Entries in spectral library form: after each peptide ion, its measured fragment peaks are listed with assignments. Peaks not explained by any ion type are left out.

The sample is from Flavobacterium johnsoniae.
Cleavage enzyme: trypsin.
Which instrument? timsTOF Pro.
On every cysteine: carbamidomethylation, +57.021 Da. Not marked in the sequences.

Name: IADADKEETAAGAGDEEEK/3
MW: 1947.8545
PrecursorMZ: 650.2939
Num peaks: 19
299.142 12 b6-NH3^2
430.192 19 int DADK
444.195 12 y9-H2O^2
486.225 8 b5
522.750 14 b10^2
534.240 25 y4
549.762 8 b11-NH3^2
558.266 19 b11^2
644.620 18 p-NH3^3
706.285 66 y6
777.330 23 y7
834.347 95 y8
874.357 8 y17-NH3^2
882.886 15 y17^2
905.388 100 y9
918.388 34 y18^2
973.434 8 b9
976.426 8 y10
1044.480 9 b10
Match confidence: 0.99